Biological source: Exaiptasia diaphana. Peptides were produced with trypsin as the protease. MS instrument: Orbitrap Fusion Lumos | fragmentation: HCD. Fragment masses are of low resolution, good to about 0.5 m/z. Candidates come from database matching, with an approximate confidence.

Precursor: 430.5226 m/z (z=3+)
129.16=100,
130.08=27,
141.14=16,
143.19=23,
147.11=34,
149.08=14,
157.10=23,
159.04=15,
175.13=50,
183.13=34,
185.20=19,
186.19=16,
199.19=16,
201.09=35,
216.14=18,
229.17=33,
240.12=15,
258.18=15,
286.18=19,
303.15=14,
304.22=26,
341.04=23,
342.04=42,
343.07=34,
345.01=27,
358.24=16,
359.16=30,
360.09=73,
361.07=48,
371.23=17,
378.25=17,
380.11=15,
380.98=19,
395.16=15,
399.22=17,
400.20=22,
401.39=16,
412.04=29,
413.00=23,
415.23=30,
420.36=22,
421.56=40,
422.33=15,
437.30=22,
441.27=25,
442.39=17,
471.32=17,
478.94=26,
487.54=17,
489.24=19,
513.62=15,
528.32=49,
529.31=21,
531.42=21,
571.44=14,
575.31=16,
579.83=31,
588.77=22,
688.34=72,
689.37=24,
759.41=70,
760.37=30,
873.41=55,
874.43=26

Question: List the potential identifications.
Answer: LDSTNAC[Carbamidomethyl]SHER, near certain, 99%

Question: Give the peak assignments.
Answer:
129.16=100 n/a,
130.08=27 n/a,
141.14=16 n/a,
143.19=23 n/a,
147.11=34 n/a,
149.08=14 n/a,
157.10=23 n/a,
159.04=15 n/a,
175.13=50 y1,
183.13=34 n/a,
185.20=19 n/a,
186.19=16 n/a,
199.19=16 n/a,
201.09=35 a2,
216.14=18 n/a,
229.17=33 b2,
240.12=15 n/a,
258.18=15 n/a,
286.18=19 n/a,
303.15=14 n/a,
304.22=26 y2,
341.04=23 n/a,
342.04=42 n/a,
343.07=34 n/a,
345.01=27 y5++,
358.24=16 n/a,
359.16=30 n/a,
360.09=73 n/a,
361.07=48 n/a,
371.23=17 n/a,
378.25=17 n/a,
380.11=15 n/a,
380.98=19 n/a,
395.16=15 n/a,
399.22=17 b4-H2O,
400.20=22 n/a,
401.39=16 n/a,
412.04=29 n/a,
413.00=23 n/a,
415.23=30 n/a,
420.36=22 n/a,
421.56=40 n/a,
422.33=15 n/a,
437.30=22 y7++,
441.27=25 y3,
442.39=17 n/a,
471.32=17 n/a,
478.94=26 n/a,
487.54=17 n/a,
489.24=19 n/a,
513.62=15 n/a,
528.32=49 y4,
529.31=21 y4 13C,
531.42=21 y9++ or b5,
571.44=14 n/a,
575.31=16 n/a,
579.83=31 n/a,
588.77=22 y10++,
688.34=72 y5,
689.37=24 y5 13C,
759.41=70 y6,
760.37=30 y6 13C,
873.41=55 y7,
874.43=26 y7 13C

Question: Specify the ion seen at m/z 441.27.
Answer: For m/z 441.27, the assignment is y3: the last 3 residues (HER), charge 1+.